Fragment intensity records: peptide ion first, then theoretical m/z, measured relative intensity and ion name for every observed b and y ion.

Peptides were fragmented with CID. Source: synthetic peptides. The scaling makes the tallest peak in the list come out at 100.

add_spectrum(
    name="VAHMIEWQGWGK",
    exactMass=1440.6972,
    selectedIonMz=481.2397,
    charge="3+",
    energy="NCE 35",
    productMz=np.array([147.113, 171.113, 204.134, 224.121, 276.652, 288.150, 308.172, 341.173, 381.190, 390.214, 434.213, 439.212, 445.711, 447.235, 498.242, 502.253, 526.753, 552.296, 567.774, 575.294, 619.792, 636.303, 648.303, 671.822, 681.339, 761.373, 867.418, 890.416]),
    rel=np.array([1, 3, 5, 1, 3, 7, 2, 15, 34, 10, 44, 9, 14, 100, 50, 7, 6, 12, 4, 30, 7, 8, 7, 11, 30, 12, 5, 2]),
    assignment=["y1", "b2", "y2", "y4^2+", "b5^2+", "y5^2+", "b3", "b6^2+", "y6^2+", "y3", "b7^2+", "b4", "y7^2+", "y4", "b8^2+", "y8^2+", "b9^2+", "b5", "y9^2+", "y5", "b10^2+", "y10^2+", "b11^2+", "y11^2+", "b6", "y6", "b7", "y7"]
)

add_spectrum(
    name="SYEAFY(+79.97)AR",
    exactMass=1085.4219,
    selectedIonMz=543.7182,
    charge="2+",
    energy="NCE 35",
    productMz=np.array([175.119, 246.156, 251.103, 318.631, 380.145, 418.671, 451.182, 489.186, 500.202, 598.251, 636.254, 707.291, 836.334, 841.280, 912.318]),
    rel=np.array([1, 10, 51, 9, 36, 15, 44, 55, 6, 19, 79, 100, 75, 8, 3]),
    assignment=["y1", "y2", "b2", "y4^2+", "b3", "y6^2+", "b4", "y3", "y7^2+", "b5", "y4", "y5", "y6", "b6", "b7"]
)

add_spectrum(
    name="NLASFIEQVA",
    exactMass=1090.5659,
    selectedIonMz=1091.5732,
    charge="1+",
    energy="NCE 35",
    productMz=np.array([646.356, 706.377, 775.398, 903.457, 1002.525]),
    rel=np.array([5, 2, 8, 15, 100]),
    assignment=["b6", "y6", "b7", "b8", "b9"]
)

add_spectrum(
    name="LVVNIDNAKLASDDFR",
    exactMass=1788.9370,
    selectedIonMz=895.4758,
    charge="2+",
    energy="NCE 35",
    productMz=np.array([322.187, 639.273, 710.310, 739.865, 789.400, 823.394, 839.462, 951.489, 1080.641, 1136.569, 1251.596, 1468.764]),
    rel=np.array([100, 33, 67, 67, 100, 100, 67, 33, 67, 67, 100, 100]),
    assignment=["y2", "y5", "y6", "y13^2+", "y14^2+", "y7", "b8", "y8", "b10", "y10", "y11", "b14"]
)

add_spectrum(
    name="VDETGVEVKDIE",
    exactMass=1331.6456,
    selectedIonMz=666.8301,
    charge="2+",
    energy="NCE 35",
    productMz=np.array([215.103, 261.145, 344.145, 376.171, 444.737, 445.193, 479.248, 495.261, 502.214, 504.266, 536.761, 559.782, 593.304, 601.283, 603.335, 617.296, 730.325, 732.377, 829.394, 831.446, 888.467, 957.489, 989.515, 1072.516, 1118.558, 1185.600, 1233.584]),
    rel=np.array([4, 8, 5, 4, 4, 8, 5, 5, 28, 47, 28, 13, 100, 39, 35, 13, 16, 59, 27, 17, 31, 9, 21, 48, 11, 59, 3]),
    assignment=["b2", "y2", "b3", "y3", "y8^2+", "b4", "b9^2+", "y9^2+", "b5", "y4", "b10^2+", "y10^2+", "b11^2+", "b6", "y5", "y11^2+", "b7", "y6", "b8", "y7", "y8", "b9", "y9", "b10", "y10", "b11", "y11"]
)